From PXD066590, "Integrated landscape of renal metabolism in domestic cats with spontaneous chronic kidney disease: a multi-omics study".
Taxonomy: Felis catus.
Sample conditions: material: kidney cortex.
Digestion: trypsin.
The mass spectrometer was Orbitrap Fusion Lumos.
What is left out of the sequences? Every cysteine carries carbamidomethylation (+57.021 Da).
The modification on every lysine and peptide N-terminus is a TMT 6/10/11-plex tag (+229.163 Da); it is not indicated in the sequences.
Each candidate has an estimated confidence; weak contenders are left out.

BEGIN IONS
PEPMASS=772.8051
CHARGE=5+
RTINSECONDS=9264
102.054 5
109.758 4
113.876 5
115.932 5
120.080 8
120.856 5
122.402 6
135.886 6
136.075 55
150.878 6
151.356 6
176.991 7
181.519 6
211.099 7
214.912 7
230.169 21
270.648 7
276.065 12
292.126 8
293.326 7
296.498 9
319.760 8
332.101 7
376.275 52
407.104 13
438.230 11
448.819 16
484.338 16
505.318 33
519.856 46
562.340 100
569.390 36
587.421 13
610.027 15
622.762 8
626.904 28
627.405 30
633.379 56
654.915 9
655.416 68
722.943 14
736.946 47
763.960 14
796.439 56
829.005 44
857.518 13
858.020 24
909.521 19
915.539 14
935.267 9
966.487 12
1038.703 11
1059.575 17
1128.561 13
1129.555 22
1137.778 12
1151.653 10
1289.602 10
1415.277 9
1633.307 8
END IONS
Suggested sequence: KPVIAAVN[Deamidated]GYALGGGCELAMMCDIIYAGEK
Posterior probability: 0.99
Modifications: deamidation on N8; Elemental formula: C162[13C]12H282N37[15N]3O49S4; Theoretical neutral mass: 3859.0001 Da; Mass error: -2.8 ppm; Intensity explained: 73%; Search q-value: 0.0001; Protein match: Enoyl-CoA hydratase, mitochondrial (A0ABI7X9J1); Position in protein: 352-381; Precursor neutral mass: 3858.989 Da; Stretches of unproven order: P2-I4, A11-L12, G14-I24
Explained peaks: y1 (376.28), y2 (505.32), y3 (562.34), y4 (633.38), y5 (796.44), y6 (909.52), b1 (587.42), b4++ (448.82), b5++ (484.34), b6 (1038.70), b6++ (519.86), b7 (1137.78), b7++ (569.39), b8++ (626.90), b9++ (655.42), b10++ (736.95), b12++ (829.01), b13++ (857.52), internal CD (276.07), internal GYA (292.13), internal GGGC (332.10), internal MCD (407.10), Imm-E (102.05), Imm-Y (136.08), tag ion (230.17), b8++ isotope (627.41), b13++ isotope (858.02)